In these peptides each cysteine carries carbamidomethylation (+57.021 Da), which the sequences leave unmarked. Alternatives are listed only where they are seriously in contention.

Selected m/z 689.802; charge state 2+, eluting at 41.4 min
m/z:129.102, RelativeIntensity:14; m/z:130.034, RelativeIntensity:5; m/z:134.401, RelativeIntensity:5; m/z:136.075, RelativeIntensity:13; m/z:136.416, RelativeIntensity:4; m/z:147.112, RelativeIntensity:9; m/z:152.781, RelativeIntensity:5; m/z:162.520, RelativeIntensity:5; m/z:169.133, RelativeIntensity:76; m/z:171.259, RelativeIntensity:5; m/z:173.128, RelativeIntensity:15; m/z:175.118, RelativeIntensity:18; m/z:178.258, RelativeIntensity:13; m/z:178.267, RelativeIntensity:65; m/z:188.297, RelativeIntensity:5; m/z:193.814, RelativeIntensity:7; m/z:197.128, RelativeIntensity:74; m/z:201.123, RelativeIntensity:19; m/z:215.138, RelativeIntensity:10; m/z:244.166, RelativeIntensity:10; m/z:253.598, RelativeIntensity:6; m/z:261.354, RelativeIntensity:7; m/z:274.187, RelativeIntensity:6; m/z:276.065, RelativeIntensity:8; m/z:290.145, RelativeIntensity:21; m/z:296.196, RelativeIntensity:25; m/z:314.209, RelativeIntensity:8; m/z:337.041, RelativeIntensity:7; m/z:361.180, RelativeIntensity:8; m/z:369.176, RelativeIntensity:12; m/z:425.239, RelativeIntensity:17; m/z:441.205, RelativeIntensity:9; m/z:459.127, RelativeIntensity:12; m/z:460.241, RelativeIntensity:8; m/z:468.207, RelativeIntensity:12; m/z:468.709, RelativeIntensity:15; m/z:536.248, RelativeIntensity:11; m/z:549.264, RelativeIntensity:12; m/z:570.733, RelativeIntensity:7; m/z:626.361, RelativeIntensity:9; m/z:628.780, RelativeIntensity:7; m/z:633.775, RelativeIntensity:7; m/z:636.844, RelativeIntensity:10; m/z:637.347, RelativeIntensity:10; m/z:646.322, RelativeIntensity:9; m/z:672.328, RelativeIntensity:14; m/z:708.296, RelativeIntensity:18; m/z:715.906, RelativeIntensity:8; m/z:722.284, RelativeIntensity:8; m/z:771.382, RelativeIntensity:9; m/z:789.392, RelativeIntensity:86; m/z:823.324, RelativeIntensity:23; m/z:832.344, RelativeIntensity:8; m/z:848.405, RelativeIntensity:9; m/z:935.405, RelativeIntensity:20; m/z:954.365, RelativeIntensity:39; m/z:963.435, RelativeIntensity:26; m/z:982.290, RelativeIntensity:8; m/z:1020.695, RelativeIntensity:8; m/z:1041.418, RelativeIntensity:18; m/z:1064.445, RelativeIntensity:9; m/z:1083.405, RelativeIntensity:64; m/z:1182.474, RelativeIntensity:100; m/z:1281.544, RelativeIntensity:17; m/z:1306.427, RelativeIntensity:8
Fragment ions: y1 +R at 175.118, y4 +EMT at 536.248, y6 +GD at 708.296, y7 +D at 823.324, y8 +M at 954.365, y9 +E at 1083.405, y10 +V at 1182.474, y11 +V at 1281.544, b2 +PV at 197.128, b3 +V at 296.196, b4 +E at 425.239, a2 at 169.133
Putative peptide: PVVEMDGDEMTR
How sure: 0.99
PTMs: none
Molecular formula: C55H91N15O22S2
Intensity explained: 42%
Bonds covered: 8 of 11
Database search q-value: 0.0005
Protein match: Isocitrate dehydrogenase [NADP] (IDH2, A0A2I3NGT7)
Residues: 58-69
Measured neutral mass: 1377.589 Da
Residues whose order the peaks leave open: G7-D8, E9-T11

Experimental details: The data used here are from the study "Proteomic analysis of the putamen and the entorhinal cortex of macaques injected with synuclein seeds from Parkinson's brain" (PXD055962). Sample details: organism: Papio (baboon). The protease here was trypsin. How were the spectra acquired? On Orbitrap Fusion Lumos, using HCD.